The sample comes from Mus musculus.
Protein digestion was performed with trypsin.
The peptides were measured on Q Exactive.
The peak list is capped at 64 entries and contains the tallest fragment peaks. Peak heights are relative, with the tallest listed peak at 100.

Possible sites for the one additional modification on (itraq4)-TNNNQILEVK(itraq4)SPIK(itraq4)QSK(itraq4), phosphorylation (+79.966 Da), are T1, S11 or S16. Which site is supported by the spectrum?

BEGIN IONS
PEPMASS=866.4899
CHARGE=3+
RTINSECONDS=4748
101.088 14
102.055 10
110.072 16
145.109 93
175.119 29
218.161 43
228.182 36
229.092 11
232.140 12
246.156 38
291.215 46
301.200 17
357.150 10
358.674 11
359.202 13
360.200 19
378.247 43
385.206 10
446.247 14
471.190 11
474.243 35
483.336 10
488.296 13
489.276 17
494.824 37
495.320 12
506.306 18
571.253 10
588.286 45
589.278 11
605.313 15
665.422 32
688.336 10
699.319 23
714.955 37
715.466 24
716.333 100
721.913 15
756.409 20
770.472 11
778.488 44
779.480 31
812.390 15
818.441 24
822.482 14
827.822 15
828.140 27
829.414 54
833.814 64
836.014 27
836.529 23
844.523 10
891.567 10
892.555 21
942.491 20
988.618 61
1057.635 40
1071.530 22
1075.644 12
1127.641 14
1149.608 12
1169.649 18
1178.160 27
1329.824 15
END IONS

(itraq4)-TNNNQILEVK(itraq4)S(ph)PIK(itraq4)QSK(itraq4), modified at S11. y2+ at 378.247, y6++ at 494.824 and y3+ at 506.306 can be matched with the modification on S11, but not with it on S16. A modification at S11 accounts for b1+ at 246.156, b3+ at 474.243 and b4+ at 588.286, whereas one at T1 does not.

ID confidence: confident, 99%
Peaks accounted for: 291.22 (y1+) | 378.25 (y2+) | 506.31 (y3+) | 494.82 (y6++) | 246.16 (b1+) | 360.20 (b2+) | 474.24 (b3+) | 588.29 (b4+) | 721.91 (b10++) | 488.30 (y3-H2O+) | 489.28 (y3-NH3+) | 779.48 (y10-H3PO4++) | 699.32 (b5-NH3+) | 218.16 (a1+) | 446.25 (a3+) | 229.09 (internal NN) | 357.15 (internal NNQ) | 102.06 (immonium E) | 145.11 (whole tag)